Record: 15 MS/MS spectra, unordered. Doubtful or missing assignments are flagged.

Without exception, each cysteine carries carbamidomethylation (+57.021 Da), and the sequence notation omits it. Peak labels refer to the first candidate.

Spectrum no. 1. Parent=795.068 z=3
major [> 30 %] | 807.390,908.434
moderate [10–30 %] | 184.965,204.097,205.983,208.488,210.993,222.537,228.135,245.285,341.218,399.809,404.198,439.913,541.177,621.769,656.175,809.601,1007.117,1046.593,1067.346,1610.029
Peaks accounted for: y7++ (404.198), y7+ (807.390), y8+ (908.434)
Peptide call: VVFPFQLDVADMLTPEYAAEK
How sure: low
Next best: n/a

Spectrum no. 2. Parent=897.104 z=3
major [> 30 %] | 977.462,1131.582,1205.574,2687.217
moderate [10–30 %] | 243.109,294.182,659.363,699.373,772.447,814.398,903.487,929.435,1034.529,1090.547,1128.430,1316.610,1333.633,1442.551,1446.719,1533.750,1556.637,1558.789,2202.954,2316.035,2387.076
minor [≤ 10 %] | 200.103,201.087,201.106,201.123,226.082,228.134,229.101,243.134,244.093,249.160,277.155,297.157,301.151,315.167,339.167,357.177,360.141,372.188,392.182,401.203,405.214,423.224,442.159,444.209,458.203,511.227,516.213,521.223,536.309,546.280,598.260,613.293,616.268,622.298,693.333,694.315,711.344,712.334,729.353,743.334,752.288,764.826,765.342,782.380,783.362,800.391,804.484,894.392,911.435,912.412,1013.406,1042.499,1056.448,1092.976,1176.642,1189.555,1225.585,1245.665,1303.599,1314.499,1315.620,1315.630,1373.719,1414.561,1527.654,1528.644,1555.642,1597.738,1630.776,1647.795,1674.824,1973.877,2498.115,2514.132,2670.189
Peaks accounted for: b2-NH3+ (226.082), b2+ (243.109), y2-NH3+ (277.155), y2+ (294.182), internal LNS-H2O (297.157), internal LNS (315.167), internal ELN-H2O (339.167), internal ELN (357.177), internal DIY (392.182), internal SIAE (401.203), y3-H2O+ (405.214), y3+ (423.224), internal YDY (442.159), internal ELNS (444.209), b4+ (458.203), b5-H2O+ (511.227), internal DYLE (521.223), y4+ (536.309), b6-H2O+ (598.260), b6+ (616.268), y5+ (699.373), b7-H2O+ (711.344), b7+ (729.353), b8-H2O+ (782.380), b8-NH3+ (783.362), b8+ (800.391), y6+ (814.398), b9-NH3+ (912.412), b9+ (929.435), y7+ (977.462), y8+ (1090.547), y9+ (1205.574), b12-H2O+ (1225.585), y10-H2O+ (1315.620), y10-NH3+ (1316.610), y10+ (1333.633), y11+ (1446.719), y12+ (1533.750), y13-NH3+ (1630.776), y13+ (1647.795)
Peptide call: NQNTASIAELNSLQDIYDYLEFK
How sure: high
Next best: n/a

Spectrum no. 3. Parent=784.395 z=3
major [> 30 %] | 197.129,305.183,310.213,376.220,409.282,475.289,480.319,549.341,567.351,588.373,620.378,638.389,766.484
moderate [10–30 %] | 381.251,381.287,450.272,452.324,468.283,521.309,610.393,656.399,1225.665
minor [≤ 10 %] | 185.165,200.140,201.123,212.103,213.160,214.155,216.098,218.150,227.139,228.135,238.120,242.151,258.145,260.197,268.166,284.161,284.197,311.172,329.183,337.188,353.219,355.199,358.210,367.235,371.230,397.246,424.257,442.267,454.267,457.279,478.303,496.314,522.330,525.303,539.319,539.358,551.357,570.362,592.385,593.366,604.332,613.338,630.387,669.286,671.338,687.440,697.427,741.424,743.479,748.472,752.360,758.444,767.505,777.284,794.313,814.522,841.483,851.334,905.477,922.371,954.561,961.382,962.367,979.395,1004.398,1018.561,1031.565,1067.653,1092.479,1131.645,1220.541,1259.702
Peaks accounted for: y2+ (260.197), y6+ (630.387), y7-NH3+ (741.424), y7+ (758.444), b7-NH3+ (777.284), b7+ (794.313), y8-CH4SO+ (841.483), b8+ (851.334), y8+ (905.477), b9+ (922.371), y9-CH4SO+ (954.561), b10-H2O+ (961.382), b10-NH3+ (962.367), b10+ (979.395), y9+ (1018.561), y10-CH4SO+ (1067.653), b11+ (1092.479), y10+ (1131.645), b12+ (1220.541), y11+ (1259.702)
Peptide call: NGFM(+15.99)EAQGAGIQIIM(+15.99)QADLALK
How sure: fairly high
Next best: n/a

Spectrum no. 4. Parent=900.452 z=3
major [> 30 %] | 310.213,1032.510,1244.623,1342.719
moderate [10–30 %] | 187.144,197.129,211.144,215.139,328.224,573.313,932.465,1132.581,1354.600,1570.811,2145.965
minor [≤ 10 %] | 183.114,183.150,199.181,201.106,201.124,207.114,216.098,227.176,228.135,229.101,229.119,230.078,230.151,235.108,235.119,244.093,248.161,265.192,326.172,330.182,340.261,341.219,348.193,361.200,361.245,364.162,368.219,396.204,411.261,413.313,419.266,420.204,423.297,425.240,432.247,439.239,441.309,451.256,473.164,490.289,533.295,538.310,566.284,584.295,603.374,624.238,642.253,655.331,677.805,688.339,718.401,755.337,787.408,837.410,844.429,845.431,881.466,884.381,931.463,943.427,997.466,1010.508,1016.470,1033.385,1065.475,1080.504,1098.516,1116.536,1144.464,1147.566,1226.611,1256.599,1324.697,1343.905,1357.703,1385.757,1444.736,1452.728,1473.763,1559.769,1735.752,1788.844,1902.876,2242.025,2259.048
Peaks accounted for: a2+ (187.144), b2-H2O+ (197.129), b2+ (215.139), y2-H2O+ (230.151), y2+ (248.161), b3-H2O+ (310.213), b3+ (328.224), internal LLL (340.261), internal LLN (341.219), y3+ (361.245), internal PHE (364.162), a4+ (413.313), b4-H2O+ (423.297), b4+ (441.309), internal NEND (473.164), y4+ (490.289), y5+ (603.374), internal PHEYD (642.253), y6+ (718.401), internal PHEYDL (755.337), y14++ (837.410), b15++ (845.431), y7+ (881.466), y16-NH3++ (943.427), y8+ (1010.508), y17++ (1016.470), y9+ (1147.566), b21++ (1226.611), y10+ (1244.623), y11+ (1357.703), y12+ (1444.736), y13+ (1559.769), y15+ (1788.844), y16+ (1902.876), y18+ (2145.965), y19-NH3+ (2242.025), y19+ (2259.048)
Peptide call: ITLLLNENDNDSIPHEYDLELTK
How sure: high
Next best: n/a

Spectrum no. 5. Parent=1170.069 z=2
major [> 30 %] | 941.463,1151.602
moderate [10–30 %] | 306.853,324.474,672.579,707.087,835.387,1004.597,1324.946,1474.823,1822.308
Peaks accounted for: y7+ (941.463), y9+ (1151.602), y12+ (1474.823)
Peptide call: DIDEYDNPLLPLPFNFNFR
How sure: low
Next best: n/a

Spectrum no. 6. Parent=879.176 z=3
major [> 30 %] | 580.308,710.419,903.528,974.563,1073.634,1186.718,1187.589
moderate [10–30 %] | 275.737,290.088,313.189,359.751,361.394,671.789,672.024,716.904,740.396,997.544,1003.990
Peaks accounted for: b3+ (313.189), b6-NH3+ (580.308), b7+ (710.419), y9+ (903.528), y10+ (974.563), y11+ (1073.634), y12+ (1186.718)
Peptide call: QIAGNIIPAIATTNAIVAGASSLISLR
How sure: low
Next best: n/a

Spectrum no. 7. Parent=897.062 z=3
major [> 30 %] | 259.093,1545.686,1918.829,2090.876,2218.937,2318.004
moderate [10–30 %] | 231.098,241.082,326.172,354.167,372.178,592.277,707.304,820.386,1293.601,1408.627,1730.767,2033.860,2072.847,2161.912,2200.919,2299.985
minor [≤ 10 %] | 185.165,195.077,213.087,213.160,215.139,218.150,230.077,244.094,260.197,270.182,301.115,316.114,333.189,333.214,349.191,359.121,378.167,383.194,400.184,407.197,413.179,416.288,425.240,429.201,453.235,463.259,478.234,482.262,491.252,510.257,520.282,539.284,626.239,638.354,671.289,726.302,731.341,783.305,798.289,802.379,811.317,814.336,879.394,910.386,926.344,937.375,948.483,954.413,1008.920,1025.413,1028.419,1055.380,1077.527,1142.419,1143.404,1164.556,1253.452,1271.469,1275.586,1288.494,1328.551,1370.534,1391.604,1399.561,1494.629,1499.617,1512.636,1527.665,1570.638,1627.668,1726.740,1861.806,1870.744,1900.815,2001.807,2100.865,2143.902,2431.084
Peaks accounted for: internal IV-CO (185.165), internal IV (213.160), y2+ (218.150), internal DN (230.077), a2+ (231.098), b2-H2O+ (241.082), internal NE (244.094), b2+ (259.093), internal IVG (270.182), internal GAGD (301.115), y3+ (349.191), b3-H2O+ (354.167), internal DNE (359.121), b3+ (372.178), b4-H2O+ (453.235), y4+ (478.234), b5-H2O+ (510.257), y5+ (592.277), y6+ (707.304), y7-H2O+ (802.379), y7+ (820.386), y8+ (948.483), y18-NH3++ (1008.920), y9+ (1077.527), y10+ (1164.556), y11-H2O+ (1275.586), y11+ (1293.601), y12-NH3+ (1391.604), y12+ (1408.627), y13-H2O+ (1527.665), y13+ (1545.686), y15+ (1730.767), y16+ (1861.806), y17-H2O+ (1900.815), y17+ (1918.829), y18+ (2033.860), y19+ (2090.876), y20-H2O+ (2143.902), y20+ (2161.912), y21-H2O+ (2200.919), y21+ (2218.937), y22-H2O+ (2299.985), y22+ (2318.004), y23+ (2431.084)
Peptide call: EEIVGAGDGMGQHDESEKIDNEMAK
How sure: high
Next best: n/a

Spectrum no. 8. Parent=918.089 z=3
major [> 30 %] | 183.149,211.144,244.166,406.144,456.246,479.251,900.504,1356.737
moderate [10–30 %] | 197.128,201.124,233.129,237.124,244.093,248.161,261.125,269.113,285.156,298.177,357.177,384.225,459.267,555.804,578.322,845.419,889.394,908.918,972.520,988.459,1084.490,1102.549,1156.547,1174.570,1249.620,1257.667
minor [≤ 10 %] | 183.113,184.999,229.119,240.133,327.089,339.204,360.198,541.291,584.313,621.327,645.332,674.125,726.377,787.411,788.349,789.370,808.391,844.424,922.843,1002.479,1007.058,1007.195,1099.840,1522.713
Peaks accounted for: b2+ (244.093), y2+ (248.161), b3+ (357.177), b5+ (584.313), y6+ (788.349), y7+ (889.394), y8+ (988.459), y10-H2O+ (1156.547), y10+ (1174.570)
Peptide call: NEIINVGM(+15.99)DSAAPYSSVVTDYDFTK
How sure: fairly high
Next best: n/a

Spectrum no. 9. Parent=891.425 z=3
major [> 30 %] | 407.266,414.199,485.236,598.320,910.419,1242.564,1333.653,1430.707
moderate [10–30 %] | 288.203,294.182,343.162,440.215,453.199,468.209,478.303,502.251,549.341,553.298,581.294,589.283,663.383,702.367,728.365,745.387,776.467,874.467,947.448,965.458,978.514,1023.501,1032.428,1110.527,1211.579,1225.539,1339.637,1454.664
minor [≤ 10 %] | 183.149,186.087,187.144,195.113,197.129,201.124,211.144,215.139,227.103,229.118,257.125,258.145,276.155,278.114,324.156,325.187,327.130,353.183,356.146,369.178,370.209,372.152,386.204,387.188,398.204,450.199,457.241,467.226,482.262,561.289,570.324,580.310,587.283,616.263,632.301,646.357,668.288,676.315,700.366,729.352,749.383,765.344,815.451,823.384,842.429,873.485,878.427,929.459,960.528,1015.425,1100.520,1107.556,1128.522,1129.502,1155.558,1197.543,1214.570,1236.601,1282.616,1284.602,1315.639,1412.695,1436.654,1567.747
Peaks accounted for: a2+ (183.149), b2+ (211.144), y2-H2O+ (258.145), y2+ (276.155), internal PPE (324.156), internal PEE (356.146), y3-H2O+ (387.188), internal PPEE (453.199), y4+ (502.251), y5+ (589.283), internal PPEEY (616.263), internal PPTNEE (668.288), y6+ (702.367), b7+ (749.383), y7+ (815.451), b8+ (878.427), b9-H2O+ (947.448), b9+ (965.458), y8+ (978.514), a10+ (1100.520), y9+ (1107.556), b10+ (1128.522), a11+ (1214.570), b11-NH3+ (1225.539), y10+ (1236.601), b11+ (1242.564), y11-H2O+ (1315.639), y11+ (1333.653), y12-H2O+ (1412.695), y12+ (1430.707)
Peptide call: LPPPTNEESYNPPEEYLLSPEEK
How sure: high
Next best: n/a

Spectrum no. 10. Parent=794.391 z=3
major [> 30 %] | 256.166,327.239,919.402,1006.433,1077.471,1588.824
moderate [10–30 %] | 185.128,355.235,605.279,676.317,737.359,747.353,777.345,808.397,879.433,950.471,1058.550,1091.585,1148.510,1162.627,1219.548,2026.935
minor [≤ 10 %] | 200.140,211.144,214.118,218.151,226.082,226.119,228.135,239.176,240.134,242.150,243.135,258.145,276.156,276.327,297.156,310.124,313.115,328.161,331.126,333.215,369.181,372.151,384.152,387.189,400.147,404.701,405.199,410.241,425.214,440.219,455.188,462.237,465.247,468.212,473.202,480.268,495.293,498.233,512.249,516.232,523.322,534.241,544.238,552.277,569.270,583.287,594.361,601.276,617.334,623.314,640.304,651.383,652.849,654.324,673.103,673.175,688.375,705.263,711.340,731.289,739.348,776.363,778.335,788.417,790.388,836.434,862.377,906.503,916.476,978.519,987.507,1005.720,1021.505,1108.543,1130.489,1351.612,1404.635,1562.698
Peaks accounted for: b2+ (185.128), internal AAA (214.118), internal AGP (226.119), internal PAA (240.134), internal AAV (242.150), b3+ (256.166), y2-H2O+ (258.145), y2+ (276.156), internal PAAG (297.156), a4+ (327.239), internal ASGD (331.126), b4+ (355.235), y3-H2O+ (387.189), y3+ (405.199), internal PAAGPA (465.247), y4-H2O+ (516.232), b6+ (523.322), y4+ (534.241), b7+ (594.361), y13-H2O++ (601.276), y5+ (605.279), b8+ (651.383), y6+ (676.317), y7+ (747.353), y8+ (862.377), b11+ (906.503), y9+ (919.402), y10+ (1006.433), y11+ (1077.471), b14+ (1091.585), y12-H2O+ (1130.489), y12+ (1148.510), b15+ (1162.627), y13+ (1219.548), y16+ (1404.635), y18+ (1562.698), y24+ (2026.935)
Peptide call: LAAVPAAGPASAGGAAAASGDAAAEEEK
How sure: high
Next best: n/a

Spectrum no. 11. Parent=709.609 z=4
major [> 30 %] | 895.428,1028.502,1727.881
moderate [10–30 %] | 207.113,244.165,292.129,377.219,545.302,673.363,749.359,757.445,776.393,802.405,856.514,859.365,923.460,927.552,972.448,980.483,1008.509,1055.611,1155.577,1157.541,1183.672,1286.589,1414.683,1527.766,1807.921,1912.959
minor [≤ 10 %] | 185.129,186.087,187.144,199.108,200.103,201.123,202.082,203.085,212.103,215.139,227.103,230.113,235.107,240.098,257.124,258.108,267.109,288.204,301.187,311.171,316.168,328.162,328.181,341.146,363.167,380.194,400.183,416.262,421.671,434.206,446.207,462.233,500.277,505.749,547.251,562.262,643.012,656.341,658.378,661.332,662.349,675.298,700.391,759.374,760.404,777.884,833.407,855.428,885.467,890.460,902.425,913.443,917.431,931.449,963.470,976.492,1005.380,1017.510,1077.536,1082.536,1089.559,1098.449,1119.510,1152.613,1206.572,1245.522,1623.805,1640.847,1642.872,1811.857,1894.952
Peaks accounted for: internal GQ (186.087), internal TP (199.108), internal SI (201.123), internal SN (202.082), internal EP (227.103), internal EQ-CO (230.113), internal EQ-H2O (240.098), internal EQ (258.108), y2+ (288.204), y5-H2O++ (328.181), b3+ (377.219), internal PTSN (400.183), y3+ (416.262), b8++ (462.233), y8-H2O++ (505.749), y4+ (545.302), internal PTSNF (547.251), y5-NH3+ (656.341), b6+ (662.349), y5+ (673.363), b7-NH3+ (759.374), b7+ (776.393), y6+ (802.405), y7-H2O+ (913.443), b8+ (923.460), y7+ (931.449), b9+ (980.483), b18-H2O++ (1008.509), b18++ (1017.510), y8+ (1028.502), y9+ (1157.541), y10+ (1286.589), y11+ (1414.683), y12+ (1527.766), y13+ (1640.847), y14+ (1727.881), b16+ (1807.921), y16-H2O+ (1894.952), y16+ (1912.959)
Peptide call: KFTPTSNFGQSIIKEEPEEQEQLR
How sure: high
Next best: n/a

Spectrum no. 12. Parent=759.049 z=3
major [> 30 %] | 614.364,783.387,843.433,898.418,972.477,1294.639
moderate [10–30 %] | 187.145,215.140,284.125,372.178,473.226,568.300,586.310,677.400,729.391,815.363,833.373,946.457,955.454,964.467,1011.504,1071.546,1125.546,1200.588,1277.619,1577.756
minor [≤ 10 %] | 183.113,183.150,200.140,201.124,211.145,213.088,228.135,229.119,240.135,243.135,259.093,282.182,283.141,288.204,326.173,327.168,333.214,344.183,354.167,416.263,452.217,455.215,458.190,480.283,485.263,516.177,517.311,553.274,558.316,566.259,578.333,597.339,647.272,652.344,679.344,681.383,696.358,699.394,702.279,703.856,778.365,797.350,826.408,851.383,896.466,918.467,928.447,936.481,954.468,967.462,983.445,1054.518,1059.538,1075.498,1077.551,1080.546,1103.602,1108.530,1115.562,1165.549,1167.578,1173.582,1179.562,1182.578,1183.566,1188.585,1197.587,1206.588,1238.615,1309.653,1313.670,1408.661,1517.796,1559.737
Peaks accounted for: a2+ (187.145), b2+ (215.140), internal IPA (282.182), internal PAN (283.141), internal PAD (284.125), b3-H2O+ (326.173), y3+ (333.214), b3+ (344.183), internal IEE-H2O (354.167), internal IEE (372.178), internal PADPA (452.217), b4-H2O+ (455.215), b4+ (473.226), y4+ (480.283), internal IEEI (485.263), a5+ (558.316), internal PADPAN (566.259), b5-H2O+ (568.300), b5+ (586.310), b6-H2O+ (681.383), y6+ (696.358), b6+ (699.394), y7+ (783.387), y8+ (898.418), y9+ (1011.504), y10+ (1125.546), y11-NH3+ (1179.562), y13+ (1408.661), y15-NH3+ (1559.737)
Peptide call: TIEEIIPADPANLDSSEFSVK
How sure: high
Next best: n/a

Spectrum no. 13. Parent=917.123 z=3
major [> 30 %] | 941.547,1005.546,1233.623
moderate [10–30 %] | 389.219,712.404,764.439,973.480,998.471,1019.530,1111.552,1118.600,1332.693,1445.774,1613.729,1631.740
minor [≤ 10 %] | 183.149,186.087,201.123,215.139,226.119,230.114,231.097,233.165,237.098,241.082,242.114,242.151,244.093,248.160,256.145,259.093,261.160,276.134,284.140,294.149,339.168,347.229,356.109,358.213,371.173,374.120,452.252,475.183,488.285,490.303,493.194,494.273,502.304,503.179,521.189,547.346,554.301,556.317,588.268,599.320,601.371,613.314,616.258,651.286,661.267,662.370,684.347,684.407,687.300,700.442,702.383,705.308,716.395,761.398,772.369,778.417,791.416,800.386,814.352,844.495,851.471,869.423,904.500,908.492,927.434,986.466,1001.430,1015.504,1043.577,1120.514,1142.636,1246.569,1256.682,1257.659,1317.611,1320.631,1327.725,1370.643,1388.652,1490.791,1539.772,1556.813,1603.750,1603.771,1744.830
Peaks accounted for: a2+ (231.097), b2-H2O+ (241.082), internal PGS (242.114), b2+ (259.093), y2+ (294.149), internal PGSP (339.168), b3-H2O+ (356.109), internal PIF (358.213), b3+ (374.120), y3-H2O+ (389.219), internal PGSPI (452.252), y4-CH4SO+ (490.303), a4+ (493.194), y9-H2O++ (494.273), b4-H2O+ (503.179), b4+ (521.189), y4+ (554.301), internal PGSPIF (599.320), b5-H2O+ (616.258), b6-H2O+ (687.300), y6-CH4SO+ (700.442), b6+ (705.308), y6+ (764.439), b7-H2O+ (800.386), y8-CH4SO+ (844.495), y7+ (851.471), y8+ (908.492), y9-CH4SO+ (941.547), y9+ (1005.546), b10+ (1246.569), b11+ (1317.611), b12-H2O+ (1370.643), b12+ (1388.652), a14+ (1603.750), b14-H2O+ (1613.729), b14+ (1631.740), b15+ (1744.830)
Peptide call: EEDFIALYHQAANEIPGSPIFIM(+15.99)K
How sure: high
Next best: n/a

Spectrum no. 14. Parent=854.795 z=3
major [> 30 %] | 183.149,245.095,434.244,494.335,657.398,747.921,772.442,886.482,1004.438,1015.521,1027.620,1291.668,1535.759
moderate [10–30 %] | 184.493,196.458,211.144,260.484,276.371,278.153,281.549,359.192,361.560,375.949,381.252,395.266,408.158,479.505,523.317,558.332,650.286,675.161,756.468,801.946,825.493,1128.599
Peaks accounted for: internal PI-CO (183.149), internal PI (211.144), internal PM(+15.99) (245.095), y2+ (278.153), b4+ (381.252), internal PIAL (395.266), internal PM(+15.99)Y (408.158), y4+ (434.244), b5+ (494.335), internal PIALY (558.332), internal PM(+15.99)YLE (650.286), b6+ (657.398), b7+ (756.468), y7+ (772.442), b8-H2O+ (825.493), y8+ (886.482), y9+ (1015.521), b10+ (1027.620), y10+ (1128.599), y11+ (1291.668), y13+ (1535.759)
Peptide call: VPIALYVSLAPM(+15.99)YLENPLQGVMK
How sure: high
Next best: n/a

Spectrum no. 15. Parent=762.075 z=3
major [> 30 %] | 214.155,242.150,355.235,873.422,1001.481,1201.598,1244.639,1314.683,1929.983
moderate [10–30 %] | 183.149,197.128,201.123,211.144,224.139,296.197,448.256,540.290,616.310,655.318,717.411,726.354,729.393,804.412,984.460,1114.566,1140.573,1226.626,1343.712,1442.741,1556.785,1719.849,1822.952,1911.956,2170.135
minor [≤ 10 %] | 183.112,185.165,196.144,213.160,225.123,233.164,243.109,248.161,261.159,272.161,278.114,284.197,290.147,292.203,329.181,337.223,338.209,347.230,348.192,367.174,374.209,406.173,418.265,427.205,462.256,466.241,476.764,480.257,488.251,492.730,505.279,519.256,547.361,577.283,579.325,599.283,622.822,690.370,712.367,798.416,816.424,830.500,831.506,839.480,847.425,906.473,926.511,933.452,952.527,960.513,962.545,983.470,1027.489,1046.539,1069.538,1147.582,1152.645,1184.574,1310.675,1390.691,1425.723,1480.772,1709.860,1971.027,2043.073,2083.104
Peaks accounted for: internal IS-H2O (183.112), internal IP-CO (183.149), internal IS (201.123), internal IP (211.144), a2+ (214.155), b2-H2O+ (224.139), b2-NH3+ (225.123), b2+ (242.150), internal NQ (243.109), internal YN (278.114), y2+ (290.147), internal QIS (329.181), b3-H2O+ (337.223), b3-NH3+ (338.209), b3+ (355.235), internal PIY (374.209), internal YNQ (406.173), y3+ (427.205), internal PIYN (488.251), y8-NH3++ (492.730), internal IYNQ (519.256), y4+ (540.290), b5-H2O+ (547.361), internal PIYNQ (616.310), y5+ (655.318), y6+ (726.354), internal PIYNQI (729.393), y7+ (873.422), b8-H2O+ (952.527), y8-H2O+ (983.470), y8-NH3+ (984.460), y8+ (1001.481), b18-H2O++ (1046.539), y9+ (1114.566), b10-H2O+ (1152.645), y10-NH3+ (1184.574), y10+ (1201.598), y11+ (1314.683), y12-NH3+ (1425.723), y12+ (1442.741), y13+ (1556.785), y14+ (1719.849), y16+ (1929.983), y17+ (2043.073)
Peptide call: QLIPIYNQISIQFADLHDR
How sure: high
Next best: n/a

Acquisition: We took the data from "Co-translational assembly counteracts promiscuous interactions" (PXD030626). organism=Saccharomyces cerevisiae. Strep-Tactin affinity pull-down eluates reduced (TCEP), alkylated (IAA), S-trap tryptic digestion, OASIS desalting; nano-LC C18 (50 cm) 90 min gradient, data-dependent HCD on Orbitrap Fusion Lumos. Proteins were proteolysed with trypsin. The peptides were measured on Orbitrap Fusion Lumos. Fragment m/z values are singly charged equivalents where a charge could be assigned, and as recorded otherwise.